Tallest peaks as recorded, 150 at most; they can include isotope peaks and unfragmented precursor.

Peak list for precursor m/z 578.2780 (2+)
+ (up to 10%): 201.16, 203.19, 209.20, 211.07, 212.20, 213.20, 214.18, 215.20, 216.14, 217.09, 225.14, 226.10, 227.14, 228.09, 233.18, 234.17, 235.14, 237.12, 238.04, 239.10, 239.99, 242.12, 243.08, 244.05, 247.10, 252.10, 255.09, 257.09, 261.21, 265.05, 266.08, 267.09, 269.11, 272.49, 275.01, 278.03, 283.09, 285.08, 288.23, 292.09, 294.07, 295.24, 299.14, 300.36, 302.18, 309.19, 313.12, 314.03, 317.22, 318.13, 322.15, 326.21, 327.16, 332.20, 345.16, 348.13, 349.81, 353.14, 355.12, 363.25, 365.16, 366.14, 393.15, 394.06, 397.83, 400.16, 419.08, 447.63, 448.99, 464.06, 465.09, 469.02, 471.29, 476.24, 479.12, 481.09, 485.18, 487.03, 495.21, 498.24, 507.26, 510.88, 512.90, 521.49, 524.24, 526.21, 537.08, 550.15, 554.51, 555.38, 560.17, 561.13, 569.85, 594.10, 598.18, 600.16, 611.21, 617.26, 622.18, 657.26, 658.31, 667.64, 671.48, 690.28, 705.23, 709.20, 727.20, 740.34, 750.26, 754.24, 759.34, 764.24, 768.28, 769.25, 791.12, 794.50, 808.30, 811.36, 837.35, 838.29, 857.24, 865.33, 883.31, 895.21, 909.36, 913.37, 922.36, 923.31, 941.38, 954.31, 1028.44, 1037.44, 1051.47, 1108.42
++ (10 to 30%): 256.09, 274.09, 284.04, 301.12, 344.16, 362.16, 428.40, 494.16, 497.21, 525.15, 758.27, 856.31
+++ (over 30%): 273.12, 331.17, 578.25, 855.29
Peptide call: NWPTYYPSK - confident
Modifications: none
Precursor mass error: +1.5 ppm
Matched intensity: 51%
Protein: Probable metal-binding protein YrpE (yrpE, O05410)
Taxon: Bacillus subtilis
Fragment annotation:
y2 234.17
y4-H2O++ or y4-NH3++ 239.10
a2 273.12
b2-H2O 283.09
b2-NH3 284.04
b2 301.12
y3-H2O 313.12
y3 331.17
y7++ 428.40
y4-H2O 476.24
y4 494.16
y4 iso1 495.21
y5 657.26
y5 iso1 658.31
y6 758.27
y6 iso1 759.34
y7-H2O 837.35
y7 855.29
y7 iso1 856.31

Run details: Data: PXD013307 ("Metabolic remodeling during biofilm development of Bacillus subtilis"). Material from Bacillus subtilis subsp. subtilis NCIB 3610 = ATCC 6051 = DSM 10 was analysed. Conditions of this sample: strain: NCIB 3610; material: pellicle biofilm cells; time: 32 h. The proteins had been digested by trypsin. Precursor fragmentation: HCD. Fragment masses are of low resolution, good to about 0.5 m/z.